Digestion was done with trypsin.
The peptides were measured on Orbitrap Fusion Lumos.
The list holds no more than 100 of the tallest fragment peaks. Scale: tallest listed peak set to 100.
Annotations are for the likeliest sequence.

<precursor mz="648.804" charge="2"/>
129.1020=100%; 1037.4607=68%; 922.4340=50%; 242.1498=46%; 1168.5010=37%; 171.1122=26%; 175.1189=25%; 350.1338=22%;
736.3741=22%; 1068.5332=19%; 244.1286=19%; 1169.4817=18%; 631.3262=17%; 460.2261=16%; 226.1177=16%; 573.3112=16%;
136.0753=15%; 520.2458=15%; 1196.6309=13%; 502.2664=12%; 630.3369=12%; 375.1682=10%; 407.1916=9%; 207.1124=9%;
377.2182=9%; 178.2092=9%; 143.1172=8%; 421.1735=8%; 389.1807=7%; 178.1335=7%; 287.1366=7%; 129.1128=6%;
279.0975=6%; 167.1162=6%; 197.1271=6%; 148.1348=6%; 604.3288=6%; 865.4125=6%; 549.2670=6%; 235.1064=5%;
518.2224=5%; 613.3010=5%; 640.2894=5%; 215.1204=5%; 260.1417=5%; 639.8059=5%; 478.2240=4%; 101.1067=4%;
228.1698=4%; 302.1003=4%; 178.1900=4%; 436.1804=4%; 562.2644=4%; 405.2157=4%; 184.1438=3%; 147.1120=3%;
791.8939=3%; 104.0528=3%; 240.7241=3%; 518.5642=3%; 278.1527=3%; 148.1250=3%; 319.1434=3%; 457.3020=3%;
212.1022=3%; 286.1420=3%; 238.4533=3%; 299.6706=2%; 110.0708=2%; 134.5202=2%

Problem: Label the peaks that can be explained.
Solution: 101.1067 a1, 104.0528 imm M, 129.1128 imm R, 136.0753 imm Y, 175.1189 y1, 260.1417 b2, 350.1338 int GEY, 375.1682 b3, 460.2261 y4, 573.3112 y5, 640.2894 p-NH3²⁺, 736.3741 y6, 865.4125 y7, 922.4340 y8, 1037.4607 y9, 1168.5010 y10

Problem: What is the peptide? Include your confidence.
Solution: KMDGEYLGNNR
Match probability: 99%